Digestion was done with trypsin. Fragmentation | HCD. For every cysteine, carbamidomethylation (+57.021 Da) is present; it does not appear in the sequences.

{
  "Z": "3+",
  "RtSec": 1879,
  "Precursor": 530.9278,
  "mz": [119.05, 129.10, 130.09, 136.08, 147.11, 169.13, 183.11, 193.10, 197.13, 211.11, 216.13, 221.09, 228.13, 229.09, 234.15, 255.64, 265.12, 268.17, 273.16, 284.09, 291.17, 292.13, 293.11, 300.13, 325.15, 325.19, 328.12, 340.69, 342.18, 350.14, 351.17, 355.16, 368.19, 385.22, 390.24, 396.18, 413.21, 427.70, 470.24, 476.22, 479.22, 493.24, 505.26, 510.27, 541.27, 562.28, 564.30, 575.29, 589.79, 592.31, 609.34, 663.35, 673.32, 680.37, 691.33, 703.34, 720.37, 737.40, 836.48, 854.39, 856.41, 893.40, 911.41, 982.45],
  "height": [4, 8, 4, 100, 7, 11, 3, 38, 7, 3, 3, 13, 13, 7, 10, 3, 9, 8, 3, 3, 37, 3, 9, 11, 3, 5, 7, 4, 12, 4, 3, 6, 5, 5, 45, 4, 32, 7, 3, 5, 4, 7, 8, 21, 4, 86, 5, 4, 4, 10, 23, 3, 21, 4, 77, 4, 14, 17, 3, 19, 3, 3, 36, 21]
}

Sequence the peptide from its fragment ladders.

The neutral mass is 1589.762 Da for the 3+ precursor at m/z 530.9278.

We read the y series from the C-terminus, starting from water plus a proton (19.018):
y1 147.11: +128.09 = K
y2 234.15: +87.04 = S
y3 291.17: +57.02 = G
y4 390.24: +99.07 = V
y5 505.26: +115.02 = D
y6 562.28: +57.02 = G
y7 691.33: +129.05 = E
y8 854.39: +163.06 = Y
y9 911.41: +57.02 = G
y10 982.45: +71.04 = A
Interval from the last y ion to the full peptide (MH+): 608.32 = an unresolved gap

b ions, from the N-terminus, starting at a proton (1.007):
b2 228.13: +227.12 = perhaps A + R, or L/I + N, or Q + V (order unknown)
b3 342.18: +114.05 = N
b4 413.21: +71.03 = A
b5 510.27: +97.06 = P
b6 609.34: +99.07 = V
b7 680.37: +71.03 = A
b8 737.40: +57.03 = G

So far the sequence reads <227.12>NAPVAGYEGDVGSK, with masses in place of the unread parts.

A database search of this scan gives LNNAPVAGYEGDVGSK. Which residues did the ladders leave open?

- LN: calculated 227.127, observed 227.12
The whole peptide comes to 1589.769 Da, against 1589.762 measured.

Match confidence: 0.99
Annotated peaks:
* 129.10 = y1-H2O
* 130.09 = y1-NH3
* 136.08 = imm(Y)
* 147.11 = y1
* 169.13 = internal-PV-CO
* 193.10 = internal-GY-CO
* 197.13 = internal-PV
* 211.11 = b2-NH3
* 216.13 = y2-H2O
* 221.09 = internal-GY
* 228.13 = b2
* 229.09 = internal-NN
* 234.15 = y2
* 265.12 = internal-YE-CO
* 268.17 = internal-APV
* 273.16 = y3-H2O
* 291.17 = y3
* 292.13 = internal-AGY
* 293.11 = internal-YE
* 300.13 = internal-NNA
* 325.15 = b3-NH3
* 325.19 = internal-PVAG
* 342.18 = b3
* 350.14 = internal-GYE
* 385.22 = a4
* 390.24 = y4
* 396.18 = b4-NH3
* 413.21 = b4
* 427.70 = y8++
* 493.24 = b5-NH3
* 505.26 = y5
* 510.27 = b5
* 562.28 = y6
* 589.79 = y12++
* 592.31 = b6-NH3
* 609.34 = b6
* 663.35 = b7-NH3
* 673.32 = y7-H2O
* 680.37 = b7
* 691.33 = y7
* 720.37 = b8-NH3
* 737.40 = b8
* 854.39 = y8
* 893.40 = y9-H2O
* 911.41 = y9
* 982.45 = y10